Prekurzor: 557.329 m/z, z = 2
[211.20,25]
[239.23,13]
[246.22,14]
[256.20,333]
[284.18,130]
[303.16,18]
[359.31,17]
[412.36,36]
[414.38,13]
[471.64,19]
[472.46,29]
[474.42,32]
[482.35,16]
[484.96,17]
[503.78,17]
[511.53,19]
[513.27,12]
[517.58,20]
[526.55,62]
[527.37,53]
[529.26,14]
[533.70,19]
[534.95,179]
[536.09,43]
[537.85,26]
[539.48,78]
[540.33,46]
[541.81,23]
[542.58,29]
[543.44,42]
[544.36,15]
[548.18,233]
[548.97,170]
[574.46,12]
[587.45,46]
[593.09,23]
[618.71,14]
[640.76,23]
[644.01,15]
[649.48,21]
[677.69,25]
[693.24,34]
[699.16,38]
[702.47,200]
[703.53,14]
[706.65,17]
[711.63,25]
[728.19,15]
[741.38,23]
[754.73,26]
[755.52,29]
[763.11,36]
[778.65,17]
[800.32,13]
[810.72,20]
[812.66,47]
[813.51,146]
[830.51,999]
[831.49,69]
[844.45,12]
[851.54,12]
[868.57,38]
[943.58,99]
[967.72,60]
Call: [+57.0215]-LLQDIDLVK
Posterior probability: 80%
Could also be: other (confidence 20%)
Explained peaks: y4 (474.42), y5 (587.45), y6 (702.47), y7 (830.51), y8 (943.58), y8++ (472.46), b2 (284.18), b3 (412.36), b4 (527.37), b6 (755.52), b7 (868.57), b8 (967.72), y7-NH3 (813.51), a2 (256.20), parent-H2O++ (548.18), y6 13C (703.53), y7 13C (831.49)

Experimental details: The sample was prepared from Bacillus subtilis subsp. subtilis str. 168. Sample details: strain: 168 trp+; material: cells; extract: Lys-C digest; method: LTQ Orbitrap Elite, CID. MS/MS fragmentation: CID. Fragment tolerance: 0.5 m/z.